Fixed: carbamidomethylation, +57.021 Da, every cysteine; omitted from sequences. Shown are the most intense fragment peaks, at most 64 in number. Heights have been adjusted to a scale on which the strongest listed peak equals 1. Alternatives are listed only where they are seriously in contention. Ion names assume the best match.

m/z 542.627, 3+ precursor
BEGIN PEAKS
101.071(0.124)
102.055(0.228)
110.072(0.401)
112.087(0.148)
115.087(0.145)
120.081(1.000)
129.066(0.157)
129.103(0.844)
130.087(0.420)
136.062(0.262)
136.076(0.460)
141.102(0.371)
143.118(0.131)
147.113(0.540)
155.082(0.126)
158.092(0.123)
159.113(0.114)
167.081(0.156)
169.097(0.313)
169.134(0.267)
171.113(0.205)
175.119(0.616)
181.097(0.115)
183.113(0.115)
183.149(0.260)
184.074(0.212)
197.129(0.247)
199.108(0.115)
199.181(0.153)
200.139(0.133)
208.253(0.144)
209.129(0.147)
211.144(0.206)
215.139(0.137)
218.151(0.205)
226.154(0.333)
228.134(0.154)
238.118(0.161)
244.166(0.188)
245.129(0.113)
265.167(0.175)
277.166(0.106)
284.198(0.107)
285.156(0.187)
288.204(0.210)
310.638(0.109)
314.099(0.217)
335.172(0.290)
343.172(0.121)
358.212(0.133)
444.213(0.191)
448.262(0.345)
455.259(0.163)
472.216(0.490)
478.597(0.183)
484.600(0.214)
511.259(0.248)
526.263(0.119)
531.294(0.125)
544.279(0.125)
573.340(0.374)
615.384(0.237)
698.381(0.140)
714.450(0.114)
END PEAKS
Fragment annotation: 147.113: y1 +K | 218.151: y2 +A | 615.384: y6 | 714.450: y7 +V | 169.097: b2 +AP | 129.103: y1-H2O | 130.087: y1-NH3 | 200.139: y2-H2O | 573.340: y12-H3PO4^2 | 141.102: a2
Candidate: APLTPPGT(ph)PVVNALAK
P(correct): 75%
Competing matches: APLT(ph)PPGTPVVNALAK (15%)
Taxon: Neurospora crassa

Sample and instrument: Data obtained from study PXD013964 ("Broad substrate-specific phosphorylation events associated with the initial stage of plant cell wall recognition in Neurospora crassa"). Species sampled: Neurospora crassa. The peptides come from proteins digested with trypsin. Note that the instrument was Q Exactive.